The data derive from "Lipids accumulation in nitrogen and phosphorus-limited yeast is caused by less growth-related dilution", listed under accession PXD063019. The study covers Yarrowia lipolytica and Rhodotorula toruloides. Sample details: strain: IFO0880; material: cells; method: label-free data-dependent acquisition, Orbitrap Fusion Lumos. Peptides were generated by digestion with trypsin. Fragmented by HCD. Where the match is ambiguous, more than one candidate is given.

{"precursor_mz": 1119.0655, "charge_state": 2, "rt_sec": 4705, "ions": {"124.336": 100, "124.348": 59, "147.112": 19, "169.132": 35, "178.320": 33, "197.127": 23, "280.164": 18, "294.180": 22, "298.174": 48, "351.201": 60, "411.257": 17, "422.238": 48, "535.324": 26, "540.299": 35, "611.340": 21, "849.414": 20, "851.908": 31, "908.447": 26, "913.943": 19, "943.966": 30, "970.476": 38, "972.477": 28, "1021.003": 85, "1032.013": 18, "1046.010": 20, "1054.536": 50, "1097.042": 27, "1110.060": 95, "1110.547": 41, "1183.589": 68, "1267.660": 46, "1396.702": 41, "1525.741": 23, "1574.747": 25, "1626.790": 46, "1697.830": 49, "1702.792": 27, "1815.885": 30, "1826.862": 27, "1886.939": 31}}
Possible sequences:
- PVTLEATEEGRPMYQLAGFK | 99%
PTMs: none
Elemental formula: C100H157N25O31S
Intensity explained: 84%
Precursor neutral mass: 2236.116 Da
Peptide ends: one end was not made by the enzyme
Order not shown by the fragments: P1-V2, G10-R11, P12-Y14
Marked peaks: y1 = 147.112, y2 = 294.180, y3 = 351.201, y4 = 422.238, y5 = 535.324, y9 = 1054.536, y11 = 1267.660, y12 = 1396.702, y13 = 1525.741, y14 = 1626.790, y15 = 1697.830, y15²⁺ = 849.414, y16 = 1826.862, y16²⁺ = 913.943, y18²⁺ = 1021.003, b2 = 197.127, b3 = 298.174, b4 = 411.257, b5 = 540.299, b6 = 611.340, b9 = 970.476, b11 = 1183.589, b14 = 1574.747, b15 = 1702.792, b15²⁺ = 851.908, b16 = 1815.885, b16²⁺ = 908.447, b17 = 1886.939, b17²⁺ = 943.966, b18²⁺ = 972.477, b19²⁺ = 1046.010, b3-H2O = 280.164, a2 = 169.132, precursor-H2O²⁺ = 1110.060, precursor-NH3²⁺ = 1110.547